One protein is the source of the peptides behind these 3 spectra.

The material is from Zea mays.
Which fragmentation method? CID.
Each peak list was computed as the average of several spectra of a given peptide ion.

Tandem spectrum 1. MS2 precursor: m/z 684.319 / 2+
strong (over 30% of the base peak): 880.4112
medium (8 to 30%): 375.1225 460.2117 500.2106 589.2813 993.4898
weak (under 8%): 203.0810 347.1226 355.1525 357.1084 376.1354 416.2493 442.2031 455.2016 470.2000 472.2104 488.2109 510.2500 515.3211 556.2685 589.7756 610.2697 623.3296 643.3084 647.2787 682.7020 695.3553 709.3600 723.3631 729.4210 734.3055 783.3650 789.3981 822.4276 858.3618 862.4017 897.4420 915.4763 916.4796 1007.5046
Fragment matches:
510.2500	y4+
623.3296	y5+ +L
783.3650	y6+ +C(cam)
880.4112	y7+ +P
993.4898	y8+ +I
375.1225	b3+ +N(deam)GW(ox)
488.2109	b4+ +I
858.3618	b7+ +PC(cam)L
862.4017	y7-H2O+
589.2813	y9-H2O++
589.7756	y9-NH3++
357.1084	b3-H2O+
470.2000	b4-H2O+
347.1226	a3+
460.2117	a4+
500.2106	internal-PC(cam)LE
647.2787	internal-PC(cam)LEF
734.3055	internal-PC(cam)LEFS
Ranked matches:
#1 N(deam)GW(ox)IPC(cam)LEFSK (very high, 99%)

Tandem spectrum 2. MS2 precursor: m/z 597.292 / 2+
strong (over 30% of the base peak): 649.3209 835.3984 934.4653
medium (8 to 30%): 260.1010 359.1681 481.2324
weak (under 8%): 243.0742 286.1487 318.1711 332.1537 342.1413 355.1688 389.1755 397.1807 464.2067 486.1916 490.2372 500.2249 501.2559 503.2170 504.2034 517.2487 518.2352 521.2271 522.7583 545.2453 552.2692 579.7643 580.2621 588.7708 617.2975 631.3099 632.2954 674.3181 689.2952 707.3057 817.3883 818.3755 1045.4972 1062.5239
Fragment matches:
318.1711	y3+ +GNK
481.2324	y4+ +Y
552.2692	y5+ +A
649.3209	y6+ +P
835.3984	y7+ +W
934.4653	y8+ +V
1062.5239	y9+ +Q
260.1010	b2+ +MQ
359.1681	b3+ +V
545.2453	b4+ +W
464.2067	y4-NH3+
632.2954	y6-NH3+
818.3755	y7-NH3+
1045.4972	y9-NH3+
243.0742	b2-NH3+
342.1413	b3-NH3+
517.2487	a4+
588.7708	p-NH3++
286.1487	internal-VW
332.1537	internal-PAY
355.1688	internal-WPA
389.1755	internal-PAYG
503.2170	internal-PAYGN
518.2352	internal-WPAY
Ranked matches:
#1 MQVWPAYGNK (very high, 99%)

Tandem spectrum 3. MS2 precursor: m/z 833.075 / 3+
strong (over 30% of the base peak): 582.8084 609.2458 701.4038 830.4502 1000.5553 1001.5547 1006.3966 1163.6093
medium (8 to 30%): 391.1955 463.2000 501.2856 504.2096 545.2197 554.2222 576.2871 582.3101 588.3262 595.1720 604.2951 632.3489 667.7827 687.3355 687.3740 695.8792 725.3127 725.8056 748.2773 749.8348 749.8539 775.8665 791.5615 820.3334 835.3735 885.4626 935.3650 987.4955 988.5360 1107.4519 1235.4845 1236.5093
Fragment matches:
588.3262	y5+
701.4038	y6+ +L
830.4502	y7+ +E
1000.5553	y8+ +K(ac)
1163.6093	y9+ +Y
582.3101	y9++
695.8792	y11++ +QV
820.3334	b7+
935.3650	b8+ +D
1006.3966	b9+ +A
1107.4519	b10+ +T
1235.4845	b11+ +Q
391.1955	internal-QVY
576.2871	internal-YK(ac)EL
1001.5547	y8+ 13C
Ranked matches:
#1 LPMFGC(cam)NDATQVYK(ac)ELQEAIK (very high, 99%)

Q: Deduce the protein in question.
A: Ribulose bisphosphate carboxylase small subunit, chloroplastic (RBCS, P05348).

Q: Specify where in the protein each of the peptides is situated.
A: MQVWPAYGNK (48-57), NGWIPCLEFSK (83-93), LPMFGCNDATQVYKELQEAIK (118-138).

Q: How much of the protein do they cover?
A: That is 42 of 170 residues, so 25%.